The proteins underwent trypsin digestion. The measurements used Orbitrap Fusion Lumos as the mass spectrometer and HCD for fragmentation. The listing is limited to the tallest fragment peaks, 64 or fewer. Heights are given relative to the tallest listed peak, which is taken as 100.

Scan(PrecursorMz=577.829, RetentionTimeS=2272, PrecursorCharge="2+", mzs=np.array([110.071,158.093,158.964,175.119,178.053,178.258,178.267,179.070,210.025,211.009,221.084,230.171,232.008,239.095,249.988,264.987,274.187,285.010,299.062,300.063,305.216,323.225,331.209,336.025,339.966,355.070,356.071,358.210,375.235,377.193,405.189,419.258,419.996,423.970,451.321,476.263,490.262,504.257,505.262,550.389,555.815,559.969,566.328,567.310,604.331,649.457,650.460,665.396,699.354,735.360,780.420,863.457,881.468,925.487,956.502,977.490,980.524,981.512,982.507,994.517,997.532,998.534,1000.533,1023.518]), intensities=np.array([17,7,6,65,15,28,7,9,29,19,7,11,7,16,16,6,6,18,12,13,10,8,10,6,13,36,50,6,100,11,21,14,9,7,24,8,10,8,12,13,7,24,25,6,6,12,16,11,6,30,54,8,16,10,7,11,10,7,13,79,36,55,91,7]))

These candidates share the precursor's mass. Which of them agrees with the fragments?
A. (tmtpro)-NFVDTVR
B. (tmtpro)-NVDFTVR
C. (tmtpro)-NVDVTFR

(A)
Matched b and y fragment ions: 9 for A, 7 for B and 3 for C.

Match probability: 99%
Explained peaks:
ion	m/z
y1 +R	175.119
y2 +V	274.187
y3 +T	375.235
y4 +D	490.262
b1 +(tmtpro)-N	419.258
b2 +F	566.328
b3 +V	665.396
b4 +D	780.420
b5 +T	881.468
y1-17	158.093
y3-17	358.210
b5-18	863.457
tag ion	305.216